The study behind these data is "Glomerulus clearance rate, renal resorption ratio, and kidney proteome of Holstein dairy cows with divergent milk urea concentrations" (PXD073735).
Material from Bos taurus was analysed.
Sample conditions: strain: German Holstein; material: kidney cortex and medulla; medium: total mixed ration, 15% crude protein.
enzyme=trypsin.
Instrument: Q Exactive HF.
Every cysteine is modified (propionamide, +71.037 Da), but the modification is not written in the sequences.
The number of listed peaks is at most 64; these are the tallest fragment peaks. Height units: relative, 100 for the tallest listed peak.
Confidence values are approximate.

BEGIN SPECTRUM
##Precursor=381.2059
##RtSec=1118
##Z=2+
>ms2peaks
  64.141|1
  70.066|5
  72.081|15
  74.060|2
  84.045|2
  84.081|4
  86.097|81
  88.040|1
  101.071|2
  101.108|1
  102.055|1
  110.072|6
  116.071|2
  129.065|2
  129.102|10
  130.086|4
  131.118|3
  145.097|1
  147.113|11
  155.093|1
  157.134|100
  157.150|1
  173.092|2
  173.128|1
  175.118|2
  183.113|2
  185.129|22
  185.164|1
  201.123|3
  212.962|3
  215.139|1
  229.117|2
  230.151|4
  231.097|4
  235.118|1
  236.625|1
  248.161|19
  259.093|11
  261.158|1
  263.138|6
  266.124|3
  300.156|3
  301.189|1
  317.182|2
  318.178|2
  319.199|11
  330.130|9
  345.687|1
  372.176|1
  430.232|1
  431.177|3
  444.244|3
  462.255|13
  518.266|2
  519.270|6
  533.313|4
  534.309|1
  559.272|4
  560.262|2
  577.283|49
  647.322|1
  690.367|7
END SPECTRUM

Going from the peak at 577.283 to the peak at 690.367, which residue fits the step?
It works out to 113.084, which fits leucine or isoleucine (L/I) (residue mass 113.084).

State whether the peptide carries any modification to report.
None to report.

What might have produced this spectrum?
ALDSLDK
Certainty: highly likely

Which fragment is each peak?
157.134 is a2; 86.097 is Imm-L/I; 577.283 is y5; 185.129 is b2; 462.255 is y4; 147.113 is y1; 129.102 is y1-H2O; 690.367 is y6; 84.081 is Imm-K-NH3; 559.272 is y5-H2O; 130.086 is y1-NH3; 431.177 is internal DSLD; 444.244 is y4-H2O; 300.156 is b3; 201.123 is internal SL; 229.117 is internal LD; 183.113 is internal SL-H2O; 560.262 is y5-NH3; 173.128 is internal SL-CO; 345.687 is y6^2; 88.040 is Imm-D; 101.108 is Imm-K

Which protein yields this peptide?
Dynein axonemal heavy chain 6 (DNAH6, A0A3Q1LW75), residues 2782 to 2788.

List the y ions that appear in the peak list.
y1, y4, y5 and y6.

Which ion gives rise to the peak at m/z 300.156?
What appears at m/z 300.156 is b3, namely the first 3 residues (ALD), charge 1+.